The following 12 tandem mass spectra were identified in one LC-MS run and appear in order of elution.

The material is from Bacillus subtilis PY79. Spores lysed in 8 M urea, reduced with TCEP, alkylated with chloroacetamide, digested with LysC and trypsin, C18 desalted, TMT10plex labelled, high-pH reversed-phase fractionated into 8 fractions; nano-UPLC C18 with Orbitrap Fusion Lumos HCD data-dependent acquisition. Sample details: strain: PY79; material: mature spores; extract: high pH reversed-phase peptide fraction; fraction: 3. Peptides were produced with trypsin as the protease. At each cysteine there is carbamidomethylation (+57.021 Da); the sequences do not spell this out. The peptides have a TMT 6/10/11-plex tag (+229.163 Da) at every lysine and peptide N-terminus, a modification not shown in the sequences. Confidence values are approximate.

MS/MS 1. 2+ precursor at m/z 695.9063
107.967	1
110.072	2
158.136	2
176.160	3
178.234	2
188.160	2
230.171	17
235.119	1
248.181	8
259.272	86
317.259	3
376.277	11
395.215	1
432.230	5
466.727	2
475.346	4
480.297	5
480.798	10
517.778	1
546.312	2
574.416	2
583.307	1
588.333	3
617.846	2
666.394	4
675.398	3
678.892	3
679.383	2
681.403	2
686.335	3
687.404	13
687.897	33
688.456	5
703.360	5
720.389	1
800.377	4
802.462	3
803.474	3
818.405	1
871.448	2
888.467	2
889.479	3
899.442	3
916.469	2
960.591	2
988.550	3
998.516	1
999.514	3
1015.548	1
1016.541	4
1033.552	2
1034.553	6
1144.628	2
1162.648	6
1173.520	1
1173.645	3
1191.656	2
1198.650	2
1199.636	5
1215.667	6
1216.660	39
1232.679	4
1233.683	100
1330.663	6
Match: SDRDNVVK [90%]
Backbone bonds with an ion: 6 of 7
Organism: Bacillus subtilis
Precursor neutral mass: 1389.798 Da
Peak annotations: 376.277 is y1, 475.346 is y2, 574.416 is y3, 688.456 is y4, 480.297 is y6++, 432.230 is b2, 588.333 is b3, 703.360 is b4, 916.469 is b6, 1015.548 is b7, 686.335 is b4-NH3, 800.377 is b5-NH3, 899.442 is b6-NH3, 998.516 is b7-NH3, 230.171 is intact tag

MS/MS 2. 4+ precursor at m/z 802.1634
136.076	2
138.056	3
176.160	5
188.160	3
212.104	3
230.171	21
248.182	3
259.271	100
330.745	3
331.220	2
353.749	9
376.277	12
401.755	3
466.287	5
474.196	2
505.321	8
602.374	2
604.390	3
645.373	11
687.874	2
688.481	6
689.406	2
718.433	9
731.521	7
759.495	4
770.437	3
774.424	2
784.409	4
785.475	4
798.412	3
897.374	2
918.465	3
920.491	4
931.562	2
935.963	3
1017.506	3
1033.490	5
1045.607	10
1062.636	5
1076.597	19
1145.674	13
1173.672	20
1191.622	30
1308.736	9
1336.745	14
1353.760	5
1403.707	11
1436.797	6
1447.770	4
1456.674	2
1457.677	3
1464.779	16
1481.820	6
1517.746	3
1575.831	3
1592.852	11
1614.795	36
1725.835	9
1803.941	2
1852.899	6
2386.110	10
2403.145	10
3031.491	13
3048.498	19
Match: TKNQNQYQQPNPDDRSDNVEK [99%]
Backbone bonds with an ion: 13 of 20
Organism: Bacillus subtilis
Precursor neutral mass: 3204.624 Da
Peak annotations: 376.277 is y1, 505.321 is y2, 604.390 is y3, 718.433 is y4, 920.491 is y6, 1076.597 is y7, 1191.622 is y8, 1403.707 is y10, 1517.746 is y11, 1614.795 is y12, 935.963 is y14++, 331.220 is b1, 688.481 is b2, 1725.835 is y13-NH3, 1852.899 is y14-H2O, 474.196 is int. DDRS, 136.076 is Y immonium, 230.171 is intact tag

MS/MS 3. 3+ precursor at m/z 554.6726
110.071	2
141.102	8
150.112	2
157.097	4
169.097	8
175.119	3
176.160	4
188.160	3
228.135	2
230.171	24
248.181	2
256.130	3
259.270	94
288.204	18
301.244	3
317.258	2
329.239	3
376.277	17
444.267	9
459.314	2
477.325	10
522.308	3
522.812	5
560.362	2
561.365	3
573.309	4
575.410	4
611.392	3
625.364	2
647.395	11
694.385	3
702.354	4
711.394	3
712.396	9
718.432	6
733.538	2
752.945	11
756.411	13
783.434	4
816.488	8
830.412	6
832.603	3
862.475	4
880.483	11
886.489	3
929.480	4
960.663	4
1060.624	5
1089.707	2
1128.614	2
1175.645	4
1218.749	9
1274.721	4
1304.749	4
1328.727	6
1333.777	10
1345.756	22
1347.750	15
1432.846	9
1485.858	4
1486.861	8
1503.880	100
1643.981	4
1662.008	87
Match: VDEEQVKK [90%]
Backbone bonds with an ion: 7 of 7
Organism: Bacillus subtilis
Precursor neutral mass: 1660.996 Da
Peak annotations: 376.277 is y1, 733.538 is y2, 832.603 is y3, 960.663 is y4, 1089.707 is y5, 1218.749 is y6, 1333.777 is y7, 329.239 is b1, 444.267 is b2, 573.309 is b3, 702.354 is b4, 830.412 is b5, 929.480 is b6, 301.244 is a1, 1662.008 is p, 230.171 is intact tag

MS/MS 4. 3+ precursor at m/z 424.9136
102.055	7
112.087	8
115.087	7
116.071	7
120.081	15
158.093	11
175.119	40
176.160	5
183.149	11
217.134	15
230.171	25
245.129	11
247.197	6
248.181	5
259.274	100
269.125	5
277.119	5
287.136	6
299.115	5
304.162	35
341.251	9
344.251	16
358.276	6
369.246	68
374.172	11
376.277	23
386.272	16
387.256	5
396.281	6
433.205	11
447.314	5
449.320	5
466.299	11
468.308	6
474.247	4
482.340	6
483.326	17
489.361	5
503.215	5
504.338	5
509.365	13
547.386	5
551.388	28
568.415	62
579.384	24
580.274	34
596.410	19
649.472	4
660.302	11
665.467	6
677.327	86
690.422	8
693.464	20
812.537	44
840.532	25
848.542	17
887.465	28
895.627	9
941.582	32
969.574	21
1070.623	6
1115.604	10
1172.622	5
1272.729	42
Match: RPIPFEER [99%]
Backbone bonds with an ion: 7 of 7
Organism: Bacillus subtilis
Precursor neutral mass: 1271.719 Da
Peak annotations: 175.119 is y1, 304.162 is y2, 433.205 is y3, 580.274 is y4, 677.327 is y5, 887.465 is y7, 386.272 is b1, 483.326 is b2, 596.410 is b3, 693.464 is b4, 840.532 is b5, 969.574 is b6, 158.093 is y1-NH3, 287.136 is y2-NH3, 660.302 is y5-NH3, 466.299 is b2-NH3, 579.384 is b3-NH3, 358.276 is a1, 568.415 is a3, 665.467 is a4, 812.537 is a5, 941.582 is a6, 1272.729 is p, 217.134 is int. PF-CO, 245.129 is int. PF, 277.119 is int. FE, 374.172 is int. PFE, 503.215 is int. PFEE, 102.055 is E immonium, 112.087 is R-NH3 immonium, 120.081 is F immonium, 230.171 is intact tag

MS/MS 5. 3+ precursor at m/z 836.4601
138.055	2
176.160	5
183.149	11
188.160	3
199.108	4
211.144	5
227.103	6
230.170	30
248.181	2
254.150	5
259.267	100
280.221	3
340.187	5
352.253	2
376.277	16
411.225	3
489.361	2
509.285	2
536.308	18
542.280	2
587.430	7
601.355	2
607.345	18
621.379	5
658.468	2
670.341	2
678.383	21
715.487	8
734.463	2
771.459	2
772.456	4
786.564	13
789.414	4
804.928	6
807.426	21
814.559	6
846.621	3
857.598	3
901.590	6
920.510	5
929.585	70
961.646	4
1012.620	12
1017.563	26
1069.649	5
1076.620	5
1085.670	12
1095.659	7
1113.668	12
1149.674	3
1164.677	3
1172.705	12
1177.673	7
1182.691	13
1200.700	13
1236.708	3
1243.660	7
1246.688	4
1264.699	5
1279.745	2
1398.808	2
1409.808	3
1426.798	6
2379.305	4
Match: KAGVDM(ox)TSPEPIEAACK [90%]
Backbone bonds with an ion: 15 of 16
Organism: Bacillus subtilis
Precursor neutral mass: 2506.358 Da
Peak annotations: 376.277 is y1, 536.308 is y2, 607.345 is y3, 678.383 is y4, 807.426 is y5, 920.510 is y6, 1017.563 is y7, 509.285 is y7++, 1243.660 is y9, 587.430 is b1, 658.468 is b2, 715.487 is b3, 814.559 is b4, 929.585 is b5, 1076.620 is b6, 1177.673 is b7, 1264.699 is b8, 789.414 is y5-H2O, 1012.620 is b6-CH4SO, 1113.668 is b7-CH4SO, 1200.700 is b8-CH4SO, 1246.688 is b8-H2O, 1426.798 is b10-CH4SO, 786.564 is a4, 901.590 is a5, 1149.674 is a7, 1236.708 is a8, 183.149 is int. PI-CO, 199.108 is int. PE-CO, 211.144 is int. PI, 227.103 is int. PE, 340.187 is int. EPI, 411.225 is int. PIEA, 230.170 is intact tag

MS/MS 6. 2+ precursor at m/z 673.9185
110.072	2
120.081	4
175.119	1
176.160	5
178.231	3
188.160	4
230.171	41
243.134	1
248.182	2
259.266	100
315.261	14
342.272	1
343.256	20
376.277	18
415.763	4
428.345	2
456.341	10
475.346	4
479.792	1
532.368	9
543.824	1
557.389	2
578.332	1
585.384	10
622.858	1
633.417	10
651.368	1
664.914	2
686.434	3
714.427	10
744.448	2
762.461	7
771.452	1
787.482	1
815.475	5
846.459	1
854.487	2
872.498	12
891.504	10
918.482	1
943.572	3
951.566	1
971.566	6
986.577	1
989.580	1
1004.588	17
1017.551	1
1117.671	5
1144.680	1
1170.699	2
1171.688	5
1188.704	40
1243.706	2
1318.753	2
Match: IIEETGVK [99%]
Backbone bonds with an ion: 7 of 7
Organism: Bacillus subtilis
Precursor neutral mass: 1345.822 Da
Peak annotations: 376.277 is y1, 475.346 is y2, 532.368 is y3, 633.417 is y4, 762.461 is y5, 891.504 is y6, 1004.588 is y7, 343.256 is b1, 456.341 is b2, 585.384 is b3, 714.427 is b4, 815.475 is b5, 872.498 is b6, 971.566 is b7, 744.448 is y5-H2O, 986.577 is y7-H2O, 854.487 is b6-H2O, 315.261 is a1, 428.345 is a2, 557.389 is a3, 686.434 is a4, 787.482 is a5, 943.572 is a7, 664.914 is p-H2O++, 243.134 is int. IE, 230.171 is intact tag

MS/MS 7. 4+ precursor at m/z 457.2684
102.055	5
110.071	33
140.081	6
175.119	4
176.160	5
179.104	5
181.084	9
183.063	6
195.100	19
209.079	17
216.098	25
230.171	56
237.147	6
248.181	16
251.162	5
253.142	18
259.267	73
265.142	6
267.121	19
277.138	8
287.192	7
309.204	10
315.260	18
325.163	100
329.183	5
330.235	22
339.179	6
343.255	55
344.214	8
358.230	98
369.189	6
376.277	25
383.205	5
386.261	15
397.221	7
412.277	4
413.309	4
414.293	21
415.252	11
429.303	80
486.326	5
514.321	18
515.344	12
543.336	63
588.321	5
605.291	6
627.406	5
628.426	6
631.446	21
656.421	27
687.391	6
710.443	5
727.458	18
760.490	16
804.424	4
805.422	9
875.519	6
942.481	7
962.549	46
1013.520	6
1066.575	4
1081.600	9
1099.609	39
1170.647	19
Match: LAELAHSDEVRK [99%]
Backbone bonds with an ion: 10 of 11
Organism: Bacillus subtilis
Precursor neutral mass: 1825.044 Da
Peak annotations: 376.277 is y1, 631.446 is y3, 760.490 is y4, 875.519 is y5, 962.549 is y6, 1099.609 is y7, 1170.647 is y8, 343.255 is b1, 414.293 is b2, 543.336 is b3, 656.421 is b4, 727.458 is b5, 1066.575 is b8, 1081.600 is y7-H2O, 315.260 is a1, 515.344 is a3, 628.426 is a4, 102.055 is E immonium, 110.071 is H immonium, 230.171 is intact tag

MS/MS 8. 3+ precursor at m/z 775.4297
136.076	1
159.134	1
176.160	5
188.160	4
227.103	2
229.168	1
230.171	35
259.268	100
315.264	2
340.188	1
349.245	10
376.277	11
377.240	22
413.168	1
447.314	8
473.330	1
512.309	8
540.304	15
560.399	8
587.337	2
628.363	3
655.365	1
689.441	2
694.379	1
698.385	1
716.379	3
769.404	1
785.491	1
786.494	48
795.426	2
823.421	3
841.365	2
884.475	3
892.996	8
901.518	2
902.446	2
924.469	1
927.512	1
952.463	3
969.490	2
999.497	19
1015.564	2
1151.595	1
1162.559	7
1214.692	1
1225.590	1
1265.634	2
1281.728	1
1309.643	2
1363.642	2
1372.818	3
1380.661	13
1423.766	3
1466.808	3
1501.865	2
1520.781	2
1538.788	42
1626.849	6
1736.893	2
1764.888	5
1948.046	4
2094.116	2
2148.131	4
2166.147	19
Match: FYPGEEKNDPELAK [99%]
Backbone bonds with an ion: 12 of 13
Organism: Bacillus subtilis
Precursor neutral mass: 2323.267 Da
Peak annotations: 376.277 is y1, 447.314 is y2, 560.399 is y3, 689.441 is y4, 786.494 is y5, 901.518 is y6, 1015.564 is y7, 1372.818 is y8, 1501.865 is y9, 892.996 is y12++, 1948.046 is y13, 377.240 is b1, 540.304 is b2, 694.379 is b4, 823.421 is b5, 952.463 is b6, 655.365 is b7++, 1423.766 is b8, 1538.788 is b9, 1764.888 is b11, 884.475 is y12-NH3++, 1520.781 is b9-H2O, 349.245 is a1, 512.309 is a2, 795.426 is a5, 924.469 is a6, 1736.893 is a11, 227.103 is int. PE, 340.188 is int. PEL, 413.168 is int. PGEE, 587.337 is int. KND, 716.379 is int. EKND, 136.076 is Y immonium, 230.171 is intact tag

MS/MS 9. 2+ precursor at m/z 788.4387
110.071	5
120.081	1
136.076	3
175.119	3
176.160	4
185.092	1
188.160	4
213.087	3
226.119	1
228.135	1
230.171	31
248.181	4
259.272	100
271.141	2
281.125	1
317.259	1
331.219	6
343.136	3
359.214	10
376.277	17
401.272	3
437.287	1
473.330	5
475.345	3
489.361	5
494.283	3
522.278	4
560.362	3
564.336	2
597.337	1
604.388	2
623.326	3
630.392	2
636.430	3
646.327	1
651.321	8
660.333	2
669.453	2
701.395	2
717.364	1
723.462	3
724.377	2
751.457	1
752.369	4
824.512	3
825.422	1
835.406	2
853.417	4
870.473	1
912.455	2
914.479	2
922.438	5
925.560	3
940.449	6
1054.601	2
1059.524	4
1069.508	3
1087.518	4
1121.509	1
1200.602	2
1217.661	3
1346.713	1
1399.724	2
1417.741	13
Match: EYETTSFLK [99%]
Backbone bonds with an ion: 8 of 8
Organism: Bacillus subtilis
Precursor neutral mass: 1574.863 Da
Peak annotations: 376.277 is y1, 489.361 is y2, 636.430 is y3, 723.462 is y4, 824.512 is y5, 925.560 is y6, 1054.601 is y7, 1217.661 is y8, 359.214 is b1, 522.278 is b2, 651.321 is b3, 752.369 is b4, 853.417 is b5, 940.449 is b6, 1087.518 is b7, 1200.602 is b8, 835.406 is b5-H2O, 922.438 is b6-H2O, 1069.508 is b7-H2O, 331.219 is a1, 494.283 is a2, 623.326 is a3, 724.377 is a4, 825.422 is a5, 912.455 is a6, 1059.524 is a7, 120.081 is F immonium, 136.076 is Y immonium, 230.171 is intact tag

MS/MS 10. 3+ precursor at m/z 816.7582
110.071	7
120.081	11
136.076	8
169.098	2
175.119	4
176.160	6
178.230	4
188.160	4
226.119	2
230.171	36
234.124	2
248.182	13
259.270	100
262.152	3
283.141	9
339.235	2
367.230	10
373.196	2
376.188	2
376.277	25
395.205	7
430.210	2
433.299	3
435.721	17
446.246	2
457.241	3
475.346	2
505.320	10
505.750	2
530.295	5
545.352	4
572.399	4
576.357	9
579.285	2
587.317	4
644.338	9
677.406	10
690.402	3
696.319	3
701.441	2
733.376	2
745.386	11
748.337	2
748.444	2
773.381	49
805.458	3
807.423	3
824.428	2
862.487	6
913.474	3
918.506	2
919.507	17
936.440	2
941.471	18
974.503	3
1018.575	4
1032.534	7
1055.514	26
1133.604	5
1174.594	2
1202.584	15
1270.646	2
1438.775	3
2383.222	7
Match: HYGGEPANFLDVGGGATAEK [99%]
Backbone bonds with an ion: 19 of 19
Organism: Bacillus subtilis
Precursor neutral mass: 2447.253 Da
Peak annotations: 376.277 is y1, 505.320 is y2, 576.357 is y3, 677.406 is y4, 748.444 is y5, 805.458 is y6, 862.487 is y7, 919.507 is y8, 1018.575 is y9, 1133.604 is y10, 367.230 is b1, 530.295 is b2, 587.317 is b3, 644.338 is b4, 773.381 is b5, 435.721 is b6++, 941.471 is b7, 1055.514 is b8, 1202.584 is b9, 339.235 is a1, 745.386 is a5, 913.474 is a7, 1174.594 is a9, 169.098 is int. PA, 283.141 is int. PAN, 376.188 is int. FLD, 430.210 is int. PANF, 110.071 is H immonium, 120.081 is F immonium, 136.076 is Y immonium, 230.171 is intact tag

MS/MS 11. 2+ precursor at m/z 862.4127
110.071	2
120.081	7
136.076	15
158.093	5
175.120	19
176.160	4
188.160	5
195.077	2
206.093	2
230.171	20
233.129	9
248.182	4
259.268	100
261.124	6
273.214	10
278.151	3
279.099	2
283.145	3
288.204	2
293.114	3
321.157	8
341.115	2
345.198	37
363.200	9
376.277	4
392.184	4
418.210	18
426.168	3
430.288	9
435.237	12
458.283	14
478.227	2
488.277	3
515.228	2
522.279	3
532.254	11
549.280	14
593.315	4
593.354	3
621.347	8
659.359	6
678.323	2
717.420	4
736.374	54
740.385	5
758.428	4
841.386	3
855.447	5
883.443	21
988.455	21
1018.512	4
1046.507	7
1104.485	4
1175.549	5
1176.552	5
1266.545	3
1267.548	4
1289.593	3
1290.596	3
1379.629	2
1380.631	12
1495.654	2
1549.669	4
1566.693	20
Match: DLYDFYENPYR [99%]
Backbone bonds with an ion: 9 of 10
Organism: Bacillus subtilis
Precursor neutral mass: 1722.811 Da
Peak annotations: 175.120 is y1, 435.237 is y3, 549.280 is y4, 678.323 is y5, 841.386 is y6, 988.455 is y7, 1266.545 is y9, 1379.629 is y10, 345.198 is b1, 458.283 is b2, 621.347 is b3, 736.374 is b4, 883.443 is b5, 1046.507 is b6, 1175.549 is b7, 1289.593 is b8, 158.093 is y1-NH3, 321.157 is y2-NH3, 418.210 is y3-NH3, 532.254 is y4-NH3, 430.288 is a2, 593.354 is a3, 855.447 is a5, 1018.512 is a6, 233.129 is int. PY-CO, 261.124 is int. PY, 279.099 is int. YD, 293.114 is int. YE, 392.184 is int. LYD, 426.168 is int. YDF, 120.081 is F immonium, 136.076 is Y immonium, 230.171 is intact tag, 1176.552 is b7 M+1, 1267.548 is y9 M+1, 1290.596 is b8 M+1

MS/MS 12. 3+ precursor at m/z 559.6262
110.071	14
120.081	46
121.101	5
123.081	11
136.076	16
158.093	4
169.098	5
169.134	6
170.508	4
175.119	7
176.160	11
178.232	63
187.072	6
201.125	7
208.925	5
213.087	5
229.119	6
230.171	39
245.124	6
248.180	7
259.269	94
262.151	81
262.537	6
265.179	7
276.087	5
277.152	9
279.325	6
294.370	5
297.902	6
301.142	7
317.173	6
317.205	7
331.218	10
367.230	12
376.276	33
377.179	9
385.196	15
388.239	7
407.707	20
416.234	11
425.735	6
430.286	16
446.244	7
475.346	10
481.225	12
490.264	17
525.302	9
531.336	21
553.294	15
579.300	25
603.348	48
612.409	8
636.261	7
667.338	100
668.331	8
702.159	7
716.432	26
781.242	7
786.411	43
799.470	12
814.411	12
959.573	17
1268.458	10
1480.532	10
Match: HGENFM(ox)ILLDSR [99%]
Backbone bonds with an ion: 10 of 11
Organism: Bacillus subtilis
Precursor neutral mass: 1675.857 Da
Peak annotations: 175.119 is y1, 262.151 is y2, 377.179 is y3, 490.264 is y4, 603.348 is y5, 716.432 is y6, 367.230 is b1, 553.294 is b3, 277.152 is b3++, 667.338 is b4, 814.411 is b5, 407.707 is b5++, 481.225 is b6++, 158.093 is y1-NH3, 245.124 is y2-NH3, 799.470 is y7-CH4SO, 525.302 is a3, 786.411 is a5, 187.072 is int. GE, 201.125 is int. LD-CO, 229.119 is int. LD, 110.071 is H immonium, 120.081 is F immonium, 230.171 is intact tag